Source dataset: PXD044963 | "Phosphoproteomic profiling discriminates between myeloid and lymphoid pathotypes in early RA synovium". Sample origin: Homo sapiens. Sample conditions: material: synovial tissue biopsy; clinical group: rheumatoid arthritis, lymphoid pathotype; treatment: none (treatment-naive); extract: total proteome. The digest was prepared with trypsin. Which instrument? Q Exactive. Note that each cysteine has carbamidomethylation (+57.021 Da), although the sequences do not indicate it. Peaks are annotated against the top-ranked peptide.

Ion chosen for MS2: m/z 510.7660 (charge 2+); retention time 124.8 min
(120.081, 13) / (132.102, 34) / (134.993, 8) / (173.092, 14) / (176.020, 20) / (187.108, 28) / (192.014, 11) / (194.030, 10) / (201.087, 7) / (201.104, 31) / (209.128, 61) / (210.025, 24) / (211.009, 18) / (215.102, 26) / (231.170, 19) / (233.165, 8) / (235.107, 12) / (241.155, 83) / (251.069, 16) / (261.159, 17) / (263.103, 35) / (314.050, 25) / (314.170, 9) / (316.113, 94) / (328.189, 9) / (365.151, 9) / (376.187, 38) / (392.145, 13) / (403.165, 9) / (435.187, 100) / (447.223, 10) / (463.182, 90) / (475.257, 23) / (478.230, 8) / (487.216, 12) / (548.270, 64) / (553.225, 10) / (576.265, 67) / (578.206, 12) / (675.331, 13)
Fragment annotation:
120.081  Imm-F
132.102  y1
173.092  a2
201.087  b2
231.170  y2
314.170  int. VDV
316.113  b3
328.189  y3-H2O
376.187  int. DFI
392.145  int. EDF
435.187  a4
463.182  b4
475.257  int. DFIV
548.270  a5
576.265  b5
675.331  b6
Candidate sequences:
  AEDFIVDVI, probability 99%
PTMs: none; Elemental formula: C47H73N9O16; Calculated mass: 1019.5175 Da; Mass error: -0.1 ppm; Explained intensity: 54%; Cleavages seen: 7 of 8; From protein: Deoxynucleoside triphosphate triphosphohydrolase SAMHD1 (SAMHD1, Q9Y3Z3); Position in protein: 495-503; Organism: Homo sapiens; Measured neutral mass: 1019.517 Da; Termini: one end was not made by the enzyme; Residues whose order the peaks leave open: A1-E2